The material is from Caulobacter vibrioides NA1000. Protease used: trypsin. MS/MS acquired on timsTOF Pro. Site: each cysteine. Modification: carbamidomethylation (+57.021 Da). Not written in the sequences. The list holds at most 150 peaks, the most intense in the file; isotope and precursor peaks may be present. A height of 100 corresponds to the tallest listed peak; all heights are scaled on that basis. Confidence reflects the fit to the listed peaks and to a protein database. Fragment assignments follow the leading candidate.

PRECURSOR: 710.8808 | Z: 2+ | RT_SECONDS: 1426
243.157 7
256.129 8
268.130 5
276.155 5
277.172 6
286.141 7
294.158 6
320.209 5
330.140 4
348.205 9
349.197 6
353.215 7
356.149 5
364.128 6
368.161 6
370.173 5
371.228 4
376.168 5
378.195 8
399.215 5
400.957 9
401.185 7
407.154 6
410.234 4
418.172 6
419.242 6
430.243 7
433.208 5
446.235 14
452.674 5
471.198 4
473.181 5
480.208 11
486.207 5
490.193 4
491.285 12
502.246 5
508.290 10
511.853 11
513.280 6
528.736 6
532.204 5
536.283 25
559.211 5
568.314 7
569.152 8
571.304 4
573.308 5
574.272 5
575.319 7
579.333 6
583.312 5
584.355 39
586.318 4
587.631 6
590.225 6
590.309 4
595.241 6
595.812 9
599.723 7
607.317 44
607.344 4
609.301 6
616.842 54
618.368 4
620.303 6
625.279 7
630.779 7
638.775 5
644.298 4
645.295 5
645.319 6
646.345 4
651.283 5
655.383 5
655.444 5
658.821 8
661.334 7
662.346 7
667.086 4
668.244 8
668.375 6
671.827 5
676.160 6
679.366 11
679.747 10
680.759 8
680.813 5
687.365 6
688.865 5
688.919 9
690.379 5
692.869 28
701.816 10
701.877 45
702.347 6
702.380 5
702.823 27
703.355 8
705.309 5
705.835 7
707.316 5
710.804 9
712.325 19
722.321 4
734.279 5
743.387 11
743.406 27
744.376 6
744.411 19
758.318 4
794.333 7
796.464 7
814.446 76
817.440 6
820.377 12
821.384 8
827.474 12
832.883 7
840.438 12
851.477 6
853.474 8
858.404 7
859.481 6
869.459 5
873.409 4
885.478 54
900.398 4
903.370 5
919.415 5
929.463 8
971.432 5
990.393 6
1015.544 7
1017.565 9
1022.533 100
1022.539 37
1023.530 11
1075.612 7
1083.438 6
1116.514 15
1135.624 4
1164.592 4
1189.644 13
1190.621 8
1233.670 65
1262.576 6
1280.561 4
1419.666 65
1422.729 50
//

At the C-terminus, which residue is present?
R = arginine.

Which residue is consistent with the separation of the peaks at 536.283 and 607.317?
The residue matching the gap of 71.034 is alanine (A), residue mass 71.037.

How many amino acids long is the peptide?
14 residues long.

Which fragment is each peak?
y(8) 814.446 | y(12)++ 616.842 | y(9) 885.478 | precursor-H2O++ 701.877 | b(6) 607.317 | y(10) 1022.539 | y(7) 743.406 | b(5) 536.283 | y(7) 13C 744.411 | y(4) 446.235 | a(5) 508.290 | int. PIH 348.205 | y(11)++ 568.314 | b(3) 286.141 | int. PIHA 419.242 | b(3)-H2O 268.130 | y(8)-NH3++ 399.215 | precursor-H2O++ 13C 702.380 | y(11) 1135.624 | y(3)-NH3 330.140 | y(6) 646.345

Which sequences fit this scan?
STPIHAAPTVVDGR
Posterior probability: 99%
Next best: none in contention